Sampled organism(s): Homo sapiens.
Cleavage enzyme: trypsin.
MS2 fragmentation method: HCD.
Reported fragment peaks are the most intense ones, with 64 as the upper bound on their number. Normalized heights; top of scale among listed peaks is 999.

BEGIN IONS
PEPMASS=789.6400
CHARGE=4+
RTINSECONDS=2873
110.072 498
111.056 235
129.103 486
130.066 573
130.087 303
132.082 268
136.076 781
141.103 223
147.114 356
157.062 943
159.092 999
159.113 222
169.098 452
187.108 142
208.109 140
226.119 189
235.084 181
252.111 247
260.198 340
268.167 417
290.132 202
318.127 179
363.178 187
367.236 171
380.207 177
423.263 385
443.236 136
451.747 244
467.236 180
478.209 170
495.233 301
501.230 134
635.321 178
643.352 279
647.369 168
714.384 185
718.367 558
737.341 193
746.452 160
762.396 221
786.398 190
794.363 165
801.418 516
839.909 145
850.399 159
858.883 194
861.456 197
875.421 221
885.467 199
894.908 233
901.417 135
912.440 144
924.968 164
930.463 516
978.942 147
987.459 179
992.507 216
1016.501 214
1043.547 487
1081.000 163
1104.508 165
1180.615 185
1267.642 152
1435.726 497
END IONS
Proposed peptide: [+42.0106]-DKNHPAVVMWSVANEPASHLESAGYYLK (confident)
Elemental formula: C142H211N37O43S
Calculated monoisotopic mass: 3154.5182 Da
Bond coverage: 14 of 27
Order taken from the database: D1-S11, N14-E15, P16-A17, G24-Y25
Identified fragments: imm(H) at 110.072, y1-18 at 129.103, y1-17 at 130.087, imm(Y) at 136.076, int. PA-28 at 141.103, y1 at 147.114, imm(W) at 159.092, int. SV-28 at 159.113, int. PA at 169.098, int. SV at 187.108, int. NH at 252.111, y2 at 260.198, int. PAV at 268.167, int. MW-28 at 290.132, int. MW at 318.127, int. PAVV at 367.236, int. KNH at 380.207, y3 at 423.263, b8-18(2+) at 443.236, int. PASHLE at 635.321, y5 at 643.352, y6 at 714.384, y13(2+) at 718.367, b7-18 at 786.398, y7 at 801.418, y15(2+) at 839.909, y16(2+) at 875.421, b8-18 at 885.467, y8-18 at 912.440, y17(2+) at 924.968, y8 at 930.463, b9-18 at 1016.501, y9 at 1043.547, y10 at 1180.615, y11 at 1267.642, y13 at 1435.726